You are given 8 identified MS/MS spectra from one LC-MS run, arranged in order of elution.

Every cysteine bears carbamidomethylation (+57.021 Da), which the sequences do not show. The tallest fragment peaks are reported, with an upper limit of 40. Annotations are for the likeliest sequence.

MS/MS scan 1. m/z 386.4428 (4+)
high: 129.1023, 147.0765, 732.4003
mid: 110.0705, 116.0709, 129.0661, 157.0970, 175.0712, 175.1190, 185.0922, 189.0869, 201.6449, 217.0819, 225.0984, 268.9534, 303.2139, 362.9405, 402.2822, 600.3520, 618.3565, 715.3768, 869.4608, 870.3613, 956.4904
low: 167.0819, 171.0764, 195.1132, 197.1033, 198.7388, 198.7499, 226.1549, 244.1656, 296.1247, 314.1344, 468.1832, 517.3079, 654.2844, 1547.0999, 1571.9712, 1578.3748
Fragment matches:
  175.1190 y1
  303.2139 y2
  402.2822 y3
  201.6449 y3++
  517.3079 y4
  618.3565 y5
  732.4003 y6
  869.4608 y7
  956.4904 y8
  175.0712 b2
  600.3520 y5-H2O
  715.3768 y6-NH3
  147.0765 a2
  157.0970 int SP-CO
  167.0819 int SP-H2O
  185.0922 int SP
  189.0869 int SE-CO
  197.1033 int SH-CO
  217.0819 int SE
  225.0984 int SH
  296.1247 int PSE-H2O
  314.1344 int PSE
  468.1832 int HNTD
  110.0705 immonium H
Assignment: SSPSEVSHNTDVKR
Probability correct: 0.99
From protein: Putative signal transducing adapter molecule (Stam) (G4VN39) | Residues the ladder does not order: P3-V6

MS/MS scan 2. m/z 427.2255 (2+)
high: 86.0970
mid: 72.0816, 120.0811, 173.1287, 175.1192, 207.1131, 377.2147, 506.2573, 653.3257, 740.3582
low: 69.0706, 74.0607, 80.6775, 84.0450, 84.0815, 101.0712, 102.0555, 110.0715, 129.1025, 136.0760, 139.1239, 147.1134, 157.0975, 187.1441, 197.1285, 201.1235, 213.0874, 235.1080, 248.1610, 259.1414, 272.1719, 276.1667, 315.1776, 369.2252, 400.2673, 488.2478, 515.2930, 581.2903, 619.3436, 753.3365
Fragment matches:
  175.1192 y1
  276.1667 y2
  377.2147 y3
  506.2573 y4
  653.3257 y5
  740.3582 y6
  201.1235 b2
  259.1414 y2-NH3
  488.2478 y4-H2O
  173.1287 a2
  207.1131 int SF-CO
  235.1080 int SF
  74.0607 immonium T
  84.0450 immonium E-H2O
  86.0970 immonium L/I
  102.0555 immonium E
  120.0811 immonium F
Assignment: ISFETTR
Probability correct: 0.99
Residues the ladder does not order: none

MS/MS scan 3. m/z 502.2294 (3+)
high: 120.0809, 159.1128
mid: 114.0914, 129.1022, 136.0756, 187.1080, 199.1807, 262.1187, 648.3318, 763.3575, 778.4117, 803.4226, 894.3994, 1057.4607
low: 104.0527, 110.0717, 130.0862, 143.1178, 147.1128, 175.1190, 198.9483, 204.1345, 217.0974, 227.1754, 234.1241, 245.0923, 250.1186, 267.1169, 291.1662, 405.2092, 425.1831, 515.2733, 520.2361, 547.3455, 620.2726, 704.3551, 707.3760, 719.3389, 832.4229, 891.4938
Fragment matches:
  147.1128 y1
  204.1345 y2
  291.1662 y3
  405.2092 y4
  520.2361 y5
  648.3318 y6
  763.3575 y7
  894.3994 y8
  1057.4607 y9
  187.1080 b2
  129.1022 y1-H2O
  130.0862 y1-NH3
  159.1128 a2
  234.1241 int FN-CO
  262.1187 int FN
  425.1831 int FNY
  104.0527 immonium M
  120.0809 immonium F
  136.0756 immonium Y
Assignment: SVFNYMDKDNSGK
Probability correct: 0.99
From protein: Putative calmodulin; Similar to 16 kDa calcium-binding protein (G4VR57) | Residues the ladder does not order: S1-V2, F3-N4
Likely co-fragmented peptide: LLACSTIVK [z=2] - b2 227.1754, y5 547.3455, y6 707.3760, y7 778.4117, y8 891.4938

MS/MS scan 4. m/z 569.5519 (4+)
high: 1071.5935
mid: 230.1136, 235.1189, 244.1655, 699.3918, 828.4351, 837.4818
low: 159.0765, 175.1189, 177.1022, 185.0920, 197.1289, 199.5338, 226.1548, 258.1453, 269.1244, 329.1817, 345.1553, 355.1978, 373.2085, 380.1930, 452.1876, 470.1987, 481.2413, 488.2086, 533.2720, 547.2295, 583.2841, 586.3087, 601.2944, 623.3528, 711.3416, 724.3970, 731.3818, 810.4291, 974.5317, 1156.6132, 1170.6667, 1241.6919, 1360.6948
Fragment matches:
  244.1655 y2
  373.2085 y3
  623.3528 y5
  724.3970 y6
  837.4818 y7
  974.5317 y8
  1071.5935 y9
  1170.6667 y10
  1241.6919 y11
  488.2086 b7
  601.2944 b8
  226.1548 y2-H2O
  355.1978 y3-H2O
  470.1987 b7-H2O
  583.2841 b8-H2O
  711.3416 b10-H2O
  159.0765 int SA
  197.1289 int VP
  230.1136 int SAA
  235.1189 int PH
  258.1453 int SGL
  329.1817 int SGLA
  380.1930 int HIE
  481.2413 int THIE
  586.3087 int PHLTH
  699.3918 int PHLTHI
Assignment: AAGGSSGLAGFSAAVPHLTHIEPK
Probability correct: 0.90
Residues the ladder does not order: A1-G7, A9-A13, H20-I21, P23-K24

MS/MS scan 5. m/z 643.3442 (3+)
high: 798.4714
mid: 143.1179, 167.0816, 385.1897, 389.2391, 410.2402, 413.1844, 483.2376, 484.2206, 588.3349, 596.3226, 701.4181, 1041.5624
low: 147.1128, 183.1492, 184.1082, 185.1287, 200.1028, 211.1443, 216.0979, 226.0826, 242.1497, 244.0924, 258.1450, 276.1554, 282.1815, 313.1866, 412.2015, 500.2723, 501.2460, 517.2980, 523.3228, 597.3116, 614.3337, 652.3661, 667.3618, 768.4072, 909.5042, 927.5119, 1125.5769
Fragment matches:
  147.1128 y1
  276.1554 y2
  389.2391 y3
  517.2980 y4
  588.3349 y5
  701.4181 y6
  798.4714 y7
  927.5119 y8
  1041.5624 y9
  501.2460 b5
  614.3337 b6
  258.1450 y2-H2O
  500.2723 y4-NH3
  909.5042 y8-H2O
  1125.5769 y10-NH3
  412.2015 b4-H2O
  413.1844 b4-NH3
  483.2376 b5-H2O
  484.2206 b5-NH3
  596.3226 b6-H2O
  597.3116 b6-NH3
  667.3618 b7-H2O
  768.4072 b8-H2O
  183.1492 int PL-CO
  185.1287 int IA
  200.1028 int AQ
  211.1443 int PL
  216.0979 int TN
  226.0826 int NE-H2O
  242.1497 int QL
  244.0924 int NE
  282.1815 int PLA
  313.1866 int LAQ
  410.2402 int PLAQ
  523.3228 int PLAQL
  652.3661 int PLAQLE
Assignment: QMGIALATTNEPLAQLEK
Probability correct: 0.99
Residues the ladder does not order: Q1-A5, A7-T9

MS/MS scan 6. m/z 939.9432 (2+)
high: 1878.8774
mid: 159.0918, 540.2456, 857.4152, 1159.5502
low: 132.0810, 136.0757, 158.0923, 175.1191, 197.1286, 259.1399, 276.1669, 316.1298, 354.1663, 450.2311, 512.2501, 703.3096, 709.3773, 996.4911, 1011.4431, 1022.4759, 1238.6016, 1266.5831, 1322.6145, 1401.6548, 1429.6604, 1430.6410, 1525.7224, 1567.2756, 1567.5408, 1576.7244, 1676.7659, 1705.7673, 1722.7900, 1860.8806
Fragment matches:
  175.1191 y1
  276.1669 y2
  450.2311 y4
  857.4152 y7
  1525.7224 y11
  354.1663 b3
  540.2456 b4
  703.3096 b5
  1022.4759 b7
  1429.6604 b10
  158.0923 y1-NH3
  259.1399 y2-NH3
  996.4911 y8-NH3
  1159.5502 y9-NH3
  1322.6145 y10-NH3
  197.1286 a2
  512.2501 a4
  1401.6548 a10
  1878.8774 precursor
  316.1298 int EW
  136.0757 immonium Y
  159.0918 immonium W
Assignment: (pyro)-QLEWYYRPFYSSTR
Probability correct: 0.99
Residues the ladder does not order: Q1-E3, Y6-R7, P8-Y10

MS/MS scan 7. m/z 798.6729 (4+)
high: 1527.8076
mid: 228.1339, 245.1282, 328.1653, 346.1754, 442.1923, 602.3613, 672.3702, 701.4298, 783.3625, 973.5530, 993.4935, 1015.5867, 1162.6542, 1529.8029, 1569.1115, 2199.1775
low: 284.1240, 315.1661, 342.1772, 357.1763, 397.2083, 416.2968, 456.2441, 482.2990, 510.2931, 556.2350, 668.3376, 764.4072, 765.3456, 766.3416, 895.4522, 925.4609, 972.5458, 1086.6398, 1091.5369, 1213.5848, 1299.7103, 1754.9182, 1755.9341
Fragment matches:
  416.2968 y3
  602.3613 y5
  701.4298 y6
  1015.5867 y9
  1162.6542 y10
  1299.7103 y11
  1527.8076 y13
  764.4072 y13++
  2199.1775 y19
  228.1339 b2
  342.1772 b3
  668.3376 b6
  783.3625 b7
  993.4935 b9
  765.3456 b7-H2O
  766.3416 b7-NH3
  245.1282 int PF
  315.1661 int TVN
  328.1653 int PFT-H2O
  346.1754 int PFT
  442.1923 int PTQD
  672.3702 int PFTVNL
Assignment: INNPTQDPLPFTVNLPMHFSNLVGEIKR
Probability correct: 0.90
Residues the ladder does not order: I1-N2, P4-Q6, P8-L9, P10-L15, P16-M17, S20-L22, G24-E25, I26-R28

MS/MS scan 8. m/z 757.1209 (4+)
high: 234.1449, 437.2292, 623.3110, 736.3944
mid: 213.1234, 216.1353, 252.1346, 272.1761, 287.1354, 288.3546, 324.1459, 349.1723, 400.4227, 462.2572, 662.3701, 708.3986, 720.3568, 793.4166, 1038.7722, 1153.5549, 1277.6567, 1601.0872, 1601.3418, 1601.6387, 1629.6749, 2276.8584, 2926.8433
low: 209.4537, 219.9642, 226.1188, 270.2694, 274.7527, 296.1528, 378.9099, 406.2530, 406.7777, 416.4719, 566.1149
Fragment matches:
  234.1449 y2
  349.1723 y3
  462.2572 y4
  662.3701 y6
  793.4166 y7
  1153.5549 y10
  437.2292 b3
  623.3110 b4
  736.3944 b5
  216.1353 y2-H2O
  272.1761 a2
  708.3986 a5
  287.1354 int TGQ
  296.1528 int WH-CO
  324.1459 int WH
Assignment: LWHWIPATGQTVDETHSCIMSIIDSK
Probability correct: 0.90
From protein: dTMP kinase (C4PXA6) | Residues the ladder does not order: L1-H3, P6-H16, S17-I19, S21-I22, S25-K26

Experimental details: This sample is of Schistosoma mansoni origin. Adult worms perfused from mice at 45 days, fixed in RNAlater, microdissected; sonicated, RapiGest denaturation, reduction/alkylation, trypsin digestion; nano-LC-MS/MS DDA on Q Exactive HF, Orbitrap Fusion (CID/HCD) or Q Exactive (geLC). Recorded for this sample: material: esophageal fragment; time: adult, 45 days after mouse infection. Digest: trypsin.